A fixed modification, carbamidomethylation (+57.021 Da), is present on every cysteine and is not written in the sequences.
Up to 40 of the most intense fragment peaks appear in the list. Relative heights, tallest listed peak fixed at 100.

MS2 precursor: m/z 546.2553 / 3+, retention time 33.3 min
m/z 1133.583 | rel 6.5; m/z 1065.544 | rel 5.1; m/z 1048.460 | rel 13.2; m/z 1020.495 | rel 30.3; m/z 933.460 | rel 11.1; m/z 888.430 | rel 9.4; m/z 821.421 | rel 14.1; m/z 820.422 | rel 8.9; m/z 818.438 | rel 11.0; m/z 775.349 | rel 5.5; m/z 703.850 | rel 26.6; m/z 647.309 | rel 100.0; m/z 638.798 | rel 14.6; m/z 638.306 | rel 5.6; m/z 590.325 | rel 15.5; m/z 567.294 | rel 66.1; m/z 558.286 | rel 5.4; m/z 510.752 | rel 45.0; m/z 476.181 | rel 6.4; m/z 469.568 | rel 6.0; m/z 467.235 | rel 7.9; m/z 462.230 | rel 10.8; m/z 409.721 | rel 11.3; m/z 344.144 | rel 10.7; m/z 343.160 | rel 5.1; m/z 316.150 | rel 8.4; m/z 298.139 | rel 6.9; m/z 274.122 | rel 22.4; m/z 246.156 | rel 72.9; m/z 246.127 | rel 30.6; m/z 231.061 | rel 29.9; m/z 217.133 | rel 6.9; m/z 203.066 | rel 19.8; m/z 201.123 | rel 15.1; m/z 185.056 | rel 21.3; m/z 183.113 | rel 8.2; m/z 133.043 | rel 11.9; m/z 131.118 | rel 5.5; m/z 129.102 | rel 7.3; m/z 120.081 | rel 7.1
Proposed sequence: DDLCLSDLDKTDAR 99%
Theoretical neutral mass: 1635.7410 Da
Share of listed intensity explained: 82%
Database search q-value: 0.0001
Peak assignments: {"133.043": "immonium C(cam)", "183.113": "internal LS-H2O", "201.123": "internal LS", "203.066": "a(2)", "231.061": "b(2)", "246.127": "internal LC-CO", "246.156": "y(2)", "274.122": "internal LC", "316.150": "a(3)", "344.144": "b(3)", "409.721": "y(7)++", "462.230": "y(4)", "467.235": "y(8)++", "469.568": "y(12)+++", "476.181": "internal CLSD", "510.752": "y(9)++", "558.286": "y(10)-H2O++", "567.294": "y(10)++", "590.325": "y(5)", "638.306": "y(11)-H2O++", "647.309": "y(11)++", "703.850": "y(12)++", "818.438": "y(7)", "933.460": "y(8)", "1020.495": "y(9)", "1133.583": "y(10)"}

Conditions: Conditions of this sample: run type: standard; material: synthetic tryptic peptide pool. Fragmentation by HCD; spectra measured on Orbitrap Fusion ETD. Origin: chemical peptide synthesis.